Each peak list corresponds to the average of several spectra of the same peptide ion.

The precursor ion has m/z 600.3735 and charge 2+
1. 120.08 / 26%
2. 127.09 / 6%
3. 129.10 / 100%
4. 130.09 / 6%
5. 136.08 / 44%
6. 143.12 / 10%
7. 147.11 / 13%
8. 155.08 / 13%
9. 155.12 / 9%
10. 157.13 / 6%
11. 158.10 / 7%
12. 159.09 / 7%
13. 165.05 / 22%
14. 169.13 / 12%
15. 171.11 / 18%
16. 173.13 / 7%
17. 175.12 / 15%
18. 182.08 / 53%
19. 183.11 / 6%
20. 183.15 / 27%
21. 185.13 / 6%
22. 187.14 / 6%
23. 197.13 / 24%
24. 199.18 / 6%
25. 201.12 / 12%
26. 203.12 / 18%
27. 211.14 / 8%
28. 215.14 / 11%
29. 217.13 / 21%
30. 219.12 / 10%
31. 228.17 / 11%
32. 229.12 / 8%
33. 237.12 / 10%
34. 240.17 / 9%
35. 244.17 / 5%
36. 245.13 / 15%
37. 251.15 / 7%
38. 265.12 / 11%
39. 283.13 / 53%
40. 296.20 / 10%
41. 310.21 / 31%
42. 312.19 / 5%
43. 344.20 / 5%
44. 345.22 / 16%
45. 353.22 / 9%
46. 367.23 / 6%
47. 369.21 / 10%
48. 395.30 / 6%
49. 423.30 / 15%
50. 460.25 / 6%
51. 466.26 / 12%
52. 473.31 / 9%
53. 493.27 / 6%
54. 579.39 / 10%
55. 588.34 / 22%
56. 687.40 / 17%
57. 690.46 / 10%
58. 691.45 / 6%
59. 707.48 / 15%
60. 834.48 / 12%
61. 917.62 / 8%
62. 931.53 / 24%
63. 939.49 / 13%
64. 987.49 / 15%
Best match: VKPVLLGPITY
Certainty: highly likely
Competing matches: nothing close
Explained intensity: 28%; Backbone bonds with an ion: 4 of 10; Order not shown by the fragments: V1-K2, P3-G7, P8-I9
Explained peaks:
136.08: imm Y
182.08: y1
211.14: b2-NH3
228.17: b2
265.12: y2-H2O
283.13: y2
310.21: internal PVL
312.19: internal PIT
369.21: internal GPIT
423.30: internal PVLL
493.27: y4
707.48: b7
917.62: b9

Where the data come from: organism=Escherichia coli. Fragmentation type: HCD.